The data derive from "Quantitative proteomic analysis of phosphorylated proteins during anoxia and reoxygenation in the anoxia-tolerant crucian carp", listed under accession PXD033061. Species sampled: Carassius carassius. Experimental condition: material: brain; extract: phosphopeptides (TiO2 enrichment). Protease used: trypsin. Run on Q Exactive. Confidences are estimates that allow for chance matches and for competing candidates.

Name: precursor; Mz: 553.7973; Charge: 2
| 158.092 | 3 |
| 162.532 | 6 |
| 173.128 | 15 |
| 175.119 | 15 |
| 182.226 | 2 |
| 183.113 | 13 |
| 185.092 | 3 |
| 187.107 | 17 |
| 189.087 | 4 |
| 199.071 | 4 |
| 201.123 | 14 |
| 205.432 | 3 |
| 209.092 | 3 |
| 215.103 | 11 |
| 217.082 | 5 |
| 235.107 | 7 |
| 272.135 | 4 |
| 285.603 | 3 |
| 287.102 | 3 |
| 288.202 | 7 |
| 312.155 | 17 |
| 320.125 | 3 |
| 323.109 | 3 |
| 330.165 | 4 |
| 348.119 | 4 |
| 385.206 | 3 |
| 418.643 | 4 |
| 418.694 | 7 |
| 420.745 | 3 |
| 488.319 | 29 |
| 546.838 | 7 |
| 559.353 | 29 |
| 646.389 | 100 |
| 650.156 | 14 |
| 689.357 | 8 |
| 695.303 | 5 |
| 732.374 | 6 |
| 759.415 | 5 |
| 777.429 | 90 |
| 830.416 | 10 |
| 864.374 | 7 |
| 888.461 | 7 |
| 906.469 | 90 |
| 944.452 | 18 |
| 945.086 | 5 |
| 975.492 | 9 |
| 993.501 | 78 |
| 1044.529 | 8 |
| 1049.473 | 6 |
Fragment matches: y1 = 175.119 | y2 = 288.202 | y4 = 488.319 | y5 = 559.353 | y6 = 646.389 | y7 = 777.429 | y8 = 906.469 | y9 = 993.501 | b2 = 201.123 | b3 = 330.165 | y1-NH3 = 158.092 | y7-H2O = 759.415 | y8-H2O = 888.461 | y9-H2O = 975.492 | b2-H2O = 183.113 | b3-H2O = 312.155 | a2 = 173.128 | int. SE-CO = 189.087 | int. SE-H2O = 199.071 | int. SE = 217.082 | int. SEM = 348.119
Proposed peptide: LSEMSASLLR
Estimated probability: 99%
Close rivals: none found
Mods: none
Chemical formula: C46H83N13O16S
Monoisotopic mass: 1105.5801 Da
Matched intensity: 75%
Bond coverage: 8 of 9
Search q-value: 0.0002